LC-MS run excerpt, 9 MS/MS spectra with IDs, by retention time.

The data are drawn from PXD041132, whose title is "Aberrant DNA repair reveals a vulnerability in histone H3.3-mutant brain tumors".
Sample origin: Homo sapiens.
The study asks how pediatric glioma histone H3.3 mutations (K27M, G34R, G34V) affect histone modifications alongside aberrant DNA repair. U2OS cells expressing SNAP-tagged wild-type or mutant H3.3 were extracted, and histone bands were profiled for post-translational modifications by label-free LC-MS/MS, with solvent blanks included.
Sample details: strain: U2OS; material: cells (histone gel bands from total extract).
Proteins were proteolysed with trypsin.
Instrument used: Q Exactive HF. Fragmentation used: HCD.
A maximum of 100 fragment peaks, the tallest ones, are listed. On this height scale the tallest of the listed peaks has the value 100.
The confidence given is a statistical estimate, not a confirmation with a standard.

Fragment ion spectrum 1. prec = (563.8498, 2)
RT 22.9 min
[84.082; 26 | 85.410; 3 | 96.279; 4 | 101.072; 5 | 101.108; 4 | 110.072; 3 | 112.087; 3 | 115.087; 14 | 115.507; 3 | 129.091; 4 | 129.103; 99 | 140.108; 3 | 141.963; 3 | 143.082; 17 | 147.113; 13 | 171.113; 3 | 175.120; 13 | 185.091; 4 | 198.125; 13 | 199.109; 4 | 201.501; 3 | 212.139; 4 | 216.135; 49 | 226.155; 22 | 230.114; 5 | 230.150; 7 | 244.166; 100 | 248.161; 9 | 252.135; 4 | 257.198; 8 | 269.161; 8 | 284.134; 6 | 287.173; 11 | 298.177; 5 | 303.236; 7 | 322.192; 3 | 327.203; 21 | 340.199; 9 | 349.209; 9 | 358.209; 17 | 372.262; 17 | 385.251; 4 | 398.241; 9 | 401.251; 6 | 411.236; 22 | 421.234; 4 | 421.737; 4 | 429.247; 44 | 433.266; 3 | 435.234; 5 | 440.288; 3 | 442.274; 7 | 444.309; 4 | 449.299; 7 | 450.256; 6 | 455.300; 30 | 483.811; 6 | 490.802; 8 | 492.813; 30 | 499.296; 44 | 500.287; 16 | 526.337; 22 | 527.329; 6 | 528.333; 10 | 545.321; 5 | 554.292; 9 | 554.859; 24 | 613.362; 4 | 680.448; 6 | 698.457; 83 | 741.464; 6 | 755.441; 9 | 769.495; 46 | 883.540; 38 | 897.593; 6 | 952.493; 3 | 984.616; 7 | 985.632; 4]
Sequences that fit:
- AASKAPTKKPK: 0.99
Explained peaks: y2 244.166, y1-H2O 129.103, y6 698.457, int SK 216.135, y7 769.495, b5 429.247, b9 883.540, y9++ 492.813, int PTKK 455.300, imm K-NH3 84.082, b5-H2O 411.236, y2-H2O 226.155, int PTK 327.203, b2 143.082, y3 372.262, b4 358.209, a2 115.087, int SK-H2O 198.125, y1 147.113, int ASK 287.173, y10++ 528.333, b8 755.441, b4-H2O 340.199, int KAPT 398.241, int KK 257.198, int ASK-H2O 269.161, b10++ 490.802, y8++ 449.299, b9++ 442.274, int TK 230.150, y9 984.616, y6-H2O 680.448, a5 401.251, y9-H2O++ 483.811, y8 897.593, b3 230.114, y7++ 385.251, imm K 101.108, int TK-H2O 212.139, int PT 199.109, y8-H2O++ 440.288, b9-H2O++ 433.266, int PT-CO 171.113

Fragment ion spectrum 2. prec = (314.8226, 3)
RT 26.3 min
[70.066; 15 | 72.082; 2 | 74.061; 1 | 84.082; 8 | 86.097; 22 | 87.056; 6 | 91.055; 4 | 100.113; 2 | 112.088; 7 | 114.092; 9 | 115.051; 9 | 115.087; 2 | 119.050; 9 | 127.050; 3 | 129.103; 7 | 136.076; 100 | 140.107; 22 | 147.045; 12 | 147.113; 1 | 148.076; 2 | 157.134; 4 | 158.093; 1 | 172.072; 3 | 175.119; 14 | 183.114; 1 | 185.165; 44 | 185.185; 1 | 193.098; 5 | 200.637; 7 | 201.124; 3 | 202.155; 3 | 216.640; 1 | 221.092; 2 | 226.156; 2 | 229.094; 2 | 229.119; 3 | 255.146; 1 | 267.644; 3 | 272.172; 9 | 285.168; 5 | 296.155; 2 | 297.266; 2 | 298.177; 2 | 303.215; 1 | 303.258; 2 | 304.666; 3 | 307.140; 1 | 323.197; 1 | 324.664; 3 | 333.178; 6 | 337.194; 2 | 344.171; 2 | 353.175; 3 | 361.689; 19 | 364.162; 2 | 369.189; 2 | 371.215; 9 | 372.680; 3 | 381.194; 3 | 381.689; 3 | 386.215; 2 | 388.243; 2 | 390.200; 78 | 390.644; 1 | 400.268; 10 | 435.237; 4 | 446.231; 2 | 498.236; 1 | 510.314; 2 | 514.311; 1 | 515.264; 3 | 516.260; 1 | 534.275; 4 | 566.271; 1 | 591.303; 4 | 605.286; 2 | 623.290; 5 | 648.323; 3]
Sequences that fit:
- YGGGGYGRR: 0.99
Explained peaks: imm Y 136.076, y8++ 390.200, y7++ 361.689, y1 175.119, y3-NH3 371.215, int GG 115.051, imm R-NH3 112.088, y6++ 333.178, int GG-CO 87.056, a2 193.098, y5-NH3 591.303, y4-NH3 534.275, y6-NH3 648.323, y8-NH3++ 381.689, y6-NH3++ 324.664, y4-NH3++ 267.644, int GGG 172.072, y7-NH3++ 353.175, y5++ 304.666, b2 221.092, int GGGG 229.094, y5-NH3++ 296.155, y3 388.243, y1-NH3 158.093

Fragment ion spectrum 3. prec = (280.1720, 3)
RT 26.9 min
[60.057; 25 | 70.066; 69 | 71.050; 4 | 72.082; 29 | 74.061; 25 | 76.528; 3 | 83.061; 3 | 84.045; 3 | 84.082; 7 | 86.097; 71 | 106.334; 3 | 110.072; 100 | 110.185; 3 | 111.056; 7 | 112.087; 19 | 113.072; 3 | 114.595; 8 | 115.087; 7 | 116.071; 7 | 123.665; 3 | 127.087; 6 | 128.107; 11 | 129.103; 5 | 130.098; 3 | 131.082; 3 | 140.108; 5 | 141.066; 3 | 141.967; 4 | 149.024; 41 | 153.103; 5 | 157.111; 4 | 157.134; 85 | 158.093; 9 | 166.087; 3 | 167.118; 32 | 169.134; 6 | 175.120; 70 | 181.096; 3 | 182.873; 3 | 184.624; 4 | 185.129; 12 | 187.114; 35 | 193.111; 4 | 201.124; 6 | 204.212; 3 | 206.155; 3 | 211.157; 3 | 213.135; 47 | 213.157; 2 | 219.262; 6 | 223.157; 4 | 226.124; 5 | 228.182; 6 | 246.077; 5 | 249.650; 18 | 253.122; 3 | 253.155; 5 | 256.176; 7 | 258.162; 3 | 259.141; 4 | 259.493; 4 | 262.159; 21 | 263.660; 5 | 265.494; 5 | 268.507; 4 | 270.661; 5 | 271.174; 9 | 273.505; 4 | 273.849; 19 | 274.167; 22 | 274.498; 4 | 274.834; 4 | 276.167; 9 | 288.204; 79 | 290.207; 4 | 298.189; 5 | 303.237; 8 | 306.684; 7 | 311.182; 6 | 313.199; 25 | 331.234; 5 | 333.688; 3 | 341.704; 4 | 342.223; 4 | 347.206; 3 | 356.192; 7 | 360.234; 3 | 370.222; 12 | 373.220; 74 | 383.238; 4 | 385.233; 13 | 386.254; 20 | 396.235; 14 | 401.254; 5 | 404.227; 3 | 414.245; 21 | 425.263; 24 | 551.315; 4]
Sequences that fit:
- RVGTHIR: 0.99
Explained peaks: imm H 110.072, y2 288.204, imm L/I 86.097, y1 175.120, y3++ 213.135, imm V 72.082, b3 313.199, imm T 74.061, y3 425.263, p-H2O+++ 274.167, b4 414.245, a4 386.254, imm R-NH3 112.087, b4-H2O 396.235, y2-NH3 271.174, y1-NH3 158.093, b2 256.176, a2 228.182, y4++ 263.660, p-NH3+++ isotope 274.834, p-NH3+++ 274.498, y6++ 341.704

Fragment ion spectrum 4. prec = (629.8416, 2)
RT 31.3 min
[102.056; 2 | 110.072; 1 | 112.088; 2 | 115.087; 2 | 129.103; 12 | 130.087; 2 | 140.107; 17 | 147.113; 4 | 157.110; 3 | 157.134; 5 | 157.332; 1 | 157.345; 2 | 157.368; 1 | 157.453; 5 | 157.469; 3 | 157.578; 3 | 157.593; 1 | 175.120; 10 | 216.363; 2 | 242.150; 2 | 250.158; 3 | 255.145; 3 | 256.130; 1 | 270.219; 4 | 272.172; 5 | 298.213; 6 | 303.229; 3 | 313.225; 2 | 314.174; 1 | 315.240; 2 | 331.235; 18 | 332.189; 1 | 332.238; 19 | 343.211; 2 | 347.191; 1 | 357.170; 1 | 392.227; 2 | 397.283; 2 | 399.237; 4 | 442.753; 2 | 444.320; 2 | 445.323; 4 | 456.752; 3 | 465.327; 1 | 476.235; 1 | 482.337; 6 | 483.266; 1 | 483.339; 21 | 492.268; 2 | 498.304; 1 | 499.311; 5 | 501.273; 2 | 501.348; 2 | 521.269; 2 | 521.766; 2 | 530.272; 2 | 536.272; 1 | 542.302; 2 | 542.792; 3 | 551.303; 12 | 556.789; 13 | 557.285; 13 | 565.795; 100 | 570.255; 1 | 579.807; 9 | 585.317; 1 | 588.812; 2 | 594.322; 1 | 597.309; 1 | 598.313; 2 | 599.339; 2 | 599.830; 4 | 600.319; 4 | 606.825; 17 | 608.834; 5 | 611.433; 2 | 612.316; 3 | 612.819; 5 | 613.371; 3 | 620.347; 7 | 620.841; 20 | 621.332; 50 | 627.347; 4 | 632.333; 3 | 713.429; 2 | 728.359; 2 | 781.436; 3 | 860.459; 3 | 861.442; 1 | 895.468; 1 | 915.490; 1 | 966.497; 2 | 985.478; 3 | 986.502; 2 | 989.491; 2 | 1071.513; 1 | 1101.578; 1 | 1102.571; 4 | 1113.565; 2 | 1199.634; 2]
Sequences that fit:
- RLEVEREAEK: 0.99
Explained peaks: p-NH3++ 621.332, p-H2O++ 620.841, b9++ 556.789, y1-H2O 129.103, y1 147.113, b5 627.347, b3 399.237, y9 1102.571, b7++ 456.752, y5 632.333, imm R-NH3 112.088, b8++ 492.268, y8 989.491, y1-NH3 130.087, b6++ 392.227, b8-NH3 966.497, imm E 102.056, y4 476.235, b5++ 314.174, b7-NH3 895.468, b4 498.304, y3 347.191, b8-H2O++ 483.266

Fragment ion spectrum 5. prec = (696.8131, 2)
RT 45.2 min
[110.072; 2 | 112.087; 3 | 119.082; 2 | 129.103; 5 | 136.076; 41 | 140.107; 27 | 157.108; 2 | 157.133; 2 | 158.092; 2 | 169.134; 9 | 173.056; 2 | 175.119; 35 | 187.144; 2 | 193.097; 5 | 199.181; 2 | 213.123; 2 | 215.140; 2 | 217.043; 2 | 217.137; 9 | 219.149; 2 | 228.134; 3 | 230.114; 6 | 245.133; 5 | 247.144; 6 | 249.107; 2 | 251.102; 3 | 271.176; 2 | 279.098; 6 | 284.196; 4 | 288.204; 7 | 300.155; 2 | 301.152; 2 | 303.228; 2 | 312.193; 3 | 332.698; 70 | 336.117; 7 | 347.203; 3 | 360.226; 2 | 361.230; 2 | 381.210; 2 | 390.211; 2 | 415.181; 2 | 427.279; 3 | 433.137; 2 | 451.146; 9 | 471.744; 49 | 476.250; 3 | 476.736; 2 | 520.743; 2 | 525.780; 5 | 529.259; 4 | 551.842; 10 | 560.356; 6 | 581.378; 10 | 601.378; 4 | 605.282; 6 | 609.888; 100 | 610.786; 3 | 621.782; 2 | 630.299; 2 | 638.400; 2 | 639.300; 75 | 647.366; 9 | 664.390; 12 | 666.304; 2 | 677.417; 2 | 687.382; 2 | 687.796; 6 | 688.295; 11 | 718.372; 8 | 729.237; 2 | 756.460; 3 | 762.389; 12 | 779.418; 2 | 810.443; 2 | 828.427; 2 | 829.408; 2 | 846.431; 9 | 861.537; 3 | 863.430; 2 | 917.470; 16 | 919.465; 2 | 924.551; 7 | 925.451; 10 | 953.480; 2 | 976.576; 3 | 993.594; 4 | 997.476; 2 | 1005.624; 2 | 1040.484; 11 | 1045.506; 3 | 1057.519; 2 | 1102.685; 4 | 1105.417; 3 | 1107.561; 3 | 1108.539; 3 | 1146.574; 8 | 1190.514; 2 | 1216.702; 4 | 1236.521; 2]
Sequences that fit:
- DGYDYDGYRLR: 0.99
Explained peaks: y10++ 639.300, y5++ 332.698, y7++ 471.744, imm Y 136.076, y1 175.119, y5 664.390, y6-NH3 762.389, p-NH3++ 688.295, y8-NH3 1040.484, y7-NH3 925.451, y5-NH3 647.366, b4 451.146, b3 336.117, y2 288.204, int YD 279.098, y8++ 529.259, y3-NH3 427.279, int YD-CO 251.102, y9++ 610.786, imm R-NH3 112.087, b9 1105.417, b2 173.056, y10-H2O++ 630.299, y6 779.418, y6-H2O++ 381.210, y2-NH3 271.176, y1-NH3 158.092, y6++ 390.211, y1-H2O 157.108, y8-NH3++ 520.743, b6 729.237, b4-H2O 433.137

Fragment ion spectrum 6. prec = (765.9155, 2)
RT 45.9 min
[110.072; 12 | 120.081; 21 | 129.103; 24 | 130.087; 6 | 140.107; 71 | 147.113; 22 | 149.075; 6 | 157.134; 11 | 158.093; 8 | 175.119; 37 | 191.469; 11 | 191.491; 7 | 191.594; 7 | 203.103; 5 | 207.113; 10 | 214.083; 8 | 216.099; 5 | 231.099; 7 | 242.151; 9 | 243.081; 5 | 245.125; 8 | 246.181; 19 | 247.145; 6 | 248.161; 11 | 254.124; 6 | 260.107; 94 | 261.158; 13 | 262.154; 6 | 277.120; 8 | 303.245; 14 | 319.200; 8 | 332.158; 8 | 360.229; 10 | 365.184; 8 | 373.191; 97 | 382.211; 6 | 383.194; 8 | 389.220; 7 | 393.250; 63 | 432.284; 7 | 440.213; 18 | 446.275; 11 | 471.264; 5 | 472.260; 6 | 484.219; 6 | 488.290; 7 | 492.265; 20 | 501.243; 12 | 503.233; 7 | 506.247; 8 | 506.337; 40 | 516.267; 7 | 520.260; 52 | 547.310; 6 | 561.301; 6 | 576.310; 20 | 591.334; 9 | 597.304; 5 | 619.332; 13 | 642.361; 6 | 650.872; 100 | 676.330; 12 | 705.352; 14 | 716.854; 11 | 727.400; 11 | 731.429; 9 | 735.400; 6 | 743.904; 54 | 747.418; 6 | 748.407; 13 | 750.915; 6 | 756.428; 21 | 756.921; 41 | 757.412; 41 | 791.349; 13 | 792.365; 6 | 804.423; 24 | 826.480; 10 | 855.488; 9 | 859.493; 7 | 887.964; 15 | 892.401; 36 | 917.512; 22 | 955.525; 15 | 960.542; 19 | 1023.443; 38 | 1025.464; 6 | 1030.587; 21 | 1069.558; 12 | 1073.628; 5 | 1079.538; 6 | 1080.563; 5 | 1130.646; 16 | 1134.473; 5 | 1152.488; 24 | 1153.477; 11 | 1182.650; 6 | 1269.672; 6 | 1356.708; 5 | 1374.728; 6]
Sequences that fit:
- TENRLIVENLSSR: 0.99
Explained peaks: y11++ 650.872, p-H2O++ 756.921, p-NH3++ 757.412, y1 175.119, y7 804.423, y8 917.512, y9 1030.587, y5 576.310, b8 955.525, y6 705.352, b9 1069.558, b4 501.243, b6 727.400, b7 826.480, y3-NH3 332.158, y1-NH3 158.093, y2-NH3 245.125, b2 231.099, b11 1269.672, y11-NH3++ 642.361, y2 262.154, b10 1182.650, b4-NH3 484.219, b12 1356.708, b5-NH3 597.304, a2 203.103

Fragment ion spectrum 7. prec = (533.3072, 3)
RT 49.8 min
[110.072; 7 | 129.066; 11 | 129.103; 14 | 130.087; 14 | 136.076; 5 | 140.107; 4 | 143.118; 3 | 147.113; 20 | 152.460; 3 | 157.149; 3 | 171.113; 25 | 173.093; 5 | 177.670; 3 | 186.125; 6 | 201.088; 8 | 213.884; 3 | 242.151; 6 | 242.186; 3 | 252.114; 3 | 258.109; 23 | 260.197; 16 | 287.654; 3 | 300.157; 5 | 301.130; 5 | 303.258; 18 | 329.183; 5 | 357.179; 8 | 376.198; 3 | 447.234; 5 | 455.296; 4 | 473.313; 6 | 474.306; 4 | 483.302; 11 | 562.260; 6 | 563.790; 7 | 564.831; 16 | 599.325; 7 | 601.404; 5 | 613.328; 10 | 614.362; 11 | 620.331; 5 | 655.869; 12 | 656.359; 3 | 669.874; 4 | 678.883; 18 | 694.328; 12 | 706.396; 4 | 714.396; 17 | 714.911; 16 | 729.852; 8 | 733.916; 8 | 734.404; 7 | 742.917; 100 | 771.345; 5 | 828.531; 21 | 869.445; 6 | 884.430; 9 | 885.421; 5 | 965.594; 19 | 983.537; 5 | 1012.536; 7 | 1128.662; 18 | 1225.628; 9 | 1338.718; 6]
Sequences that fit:
- IGAEVYHNLKNVIK: 0.99
Explained peaks: y13++ 742.917, b2 171.113, int GAE 258.109, y7 828.531, y1 147.113, y8 965.594, y9 1128.662, y11++ 678.883, y2 260.197, y9++ 564.831, y1-H2O 129.103, y1-NH3 130.087, y10++ 614.362, y8++ 483.302, int GA 129.066, b8 884.430, int AE 201.088, int GAEV 357.179, y13-H2O++ 733.916, y13-NH3++ 734.404, imm H 110.072, y4 473.313, b3 242.151, b12 1338.718, imm Y 136.076, y5 601.404, b11++ 620.331, int AE-CO 173.093, int YH 301.130, int AEV 300.157, y4-H2O 455.296, a2 143.118, y2-H2O 242.186

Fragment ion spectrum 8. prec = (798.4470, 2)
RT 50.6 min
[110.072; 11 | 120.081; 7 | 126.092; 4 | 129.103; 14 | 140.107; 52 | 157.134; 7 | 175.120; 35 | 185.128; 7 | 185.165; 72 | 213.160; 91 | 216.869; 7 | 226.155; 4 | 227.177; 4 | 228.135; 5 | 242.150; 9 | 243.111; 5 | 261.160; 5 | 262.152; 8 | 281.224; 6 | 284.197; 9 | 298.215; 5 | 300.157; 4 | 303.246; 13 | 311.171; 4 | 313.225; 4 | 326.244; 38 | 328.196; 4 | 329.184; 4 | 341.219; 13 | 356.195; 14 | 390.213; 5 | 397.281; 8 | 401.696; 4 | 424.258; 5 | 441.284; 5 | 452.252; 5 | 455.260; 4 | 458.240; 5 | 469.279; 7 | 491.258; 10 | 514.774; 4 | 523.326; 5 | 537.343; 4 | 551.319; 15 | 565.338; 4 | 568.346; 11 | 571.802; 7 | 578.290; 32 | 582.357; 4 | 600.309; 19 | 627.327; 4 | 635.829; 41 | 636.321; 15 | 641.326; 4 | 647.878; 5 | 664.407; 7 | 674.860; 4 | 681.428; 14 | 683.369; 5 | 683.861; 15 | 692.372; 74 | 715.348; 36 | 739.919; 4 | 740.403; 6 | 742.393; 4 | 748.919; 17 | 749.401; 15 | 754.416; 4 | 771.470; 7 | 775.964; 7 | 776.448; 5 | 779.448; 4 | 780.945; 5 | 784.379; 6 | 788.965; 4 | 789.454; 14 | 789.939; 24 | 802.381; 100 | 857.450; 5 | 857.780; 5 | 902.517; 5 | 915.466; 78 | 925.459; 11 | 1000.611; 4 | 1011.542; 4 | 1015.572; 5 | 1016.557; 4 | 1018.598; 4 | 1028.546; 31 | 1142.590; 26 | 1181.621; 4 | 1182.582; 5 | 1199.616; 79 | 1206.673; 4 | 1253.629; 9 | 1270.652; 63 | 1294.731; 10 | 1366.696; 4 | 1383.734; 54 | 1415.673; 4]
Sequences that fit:
- VILAGNLLSHSTQSR: 0.99
Explained peaks: y7 802.381, b2 213.160, y11 1199.616, y8 915.466, y13++ 692.372, a2 185.165, y12 1270.652, y13 1383.734, y12++ 635.829, b3 326.244, y6 715.348, y1 175.120, y5 578.290, y9 1028.546, y10 1142.590, p-NH3++ 789.939, y11++ 600.309, y14++ 748.919, y13-NH3++ 683.861, b6-NH3 551.319, b7 681.428, int LAGN 356.195, int NLL 341.219, b6 568.346, imm H 110.072, y4 491.258, y12-NH3 1253.629, int LAG 242.150, b4 397.281, y2 262.152, int LA-CO 157.134, y10++ 571.802, b7-NH3 664.407, int LA 185.128, y7-H2O 784.379, y14-NH3++ 740.403, y3 390.213, y11-NH3 1182.582, int NL 228.135, y8++ 458.240, int AGN 243.111, y13-H2O++ 683.369, int ILA 298.215, y9++ 514.774, y13-NH3 1366.696, b12 1206.673, int IL 227.177, y7++ 401.696, b10 1018.598

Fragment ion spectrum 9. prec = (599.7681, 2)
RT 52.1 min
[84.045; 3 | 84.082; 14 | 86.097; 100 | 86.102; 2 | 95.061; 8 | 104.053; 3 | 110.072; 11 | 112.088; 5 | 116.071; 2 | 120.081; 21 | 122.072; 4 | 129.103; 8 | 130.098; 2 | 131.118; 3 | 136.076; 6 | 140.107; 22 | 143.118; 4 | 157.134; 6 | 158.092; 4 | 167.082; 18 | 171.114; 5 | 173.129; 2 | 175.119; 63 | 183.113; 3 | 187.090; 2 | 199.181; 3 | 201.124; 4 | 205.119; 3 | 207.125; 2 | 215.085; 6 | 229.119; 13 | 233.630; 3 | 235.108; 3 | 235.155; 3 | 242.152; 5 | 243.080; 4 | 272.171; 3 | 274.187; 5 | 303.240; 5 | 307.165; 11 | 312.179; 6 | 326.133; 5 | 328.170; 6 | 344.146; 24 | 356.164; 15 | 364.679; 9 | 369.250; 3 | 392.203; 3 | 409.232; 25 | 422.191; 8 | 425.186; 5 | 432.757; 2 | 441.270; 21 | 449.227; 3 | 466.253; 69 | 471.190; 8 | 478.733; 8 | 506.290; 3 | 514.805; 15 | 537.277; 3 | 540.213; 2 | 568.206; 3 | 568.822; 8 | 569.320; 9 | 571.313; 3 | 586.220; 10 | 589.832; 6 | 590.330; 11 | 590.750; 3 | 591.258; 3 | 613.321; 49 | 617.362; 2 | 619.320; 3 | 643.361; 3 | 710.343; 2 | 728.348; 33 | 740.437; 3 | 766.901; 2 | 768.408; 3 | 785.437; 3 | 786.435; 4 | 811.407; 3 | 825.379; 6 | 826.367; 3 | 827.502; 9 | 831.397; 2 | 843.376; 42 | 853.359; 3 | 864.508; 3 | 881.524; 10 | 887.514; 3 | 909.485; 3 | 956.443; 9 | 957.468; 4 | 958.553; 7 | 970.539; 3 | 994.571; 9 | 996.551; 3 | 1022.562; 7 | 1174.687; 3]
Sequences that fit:
- (pyro)-QMLDDFGPHR: 0.99
Explained peaks: imm L/I 86.097, y4 466.253, y1 175.119, y5 613.321, y7 843.376, y6 728.348, y3 409.232, int LDD 344.146, imm F 120.081, b3 356.164, int LD 229.119, imm H 110.072, y5++ 307.165, b5 586.220, y6++ 364.679, y7++ 422.191, y8++ 478.733, b4 471.190, y2 312.179, a3 328.170, a2 215.085, imm R-NH3 112.088, y1-NH3 158.092, b2 243.080, int LD-CO 201.124, imm M 104.053, p-NH3++ 591.258, a1 84.045, y3-NH3 392.203, y4-NH3 449.227, b5-H2O 568.206, y6-H2O 710.343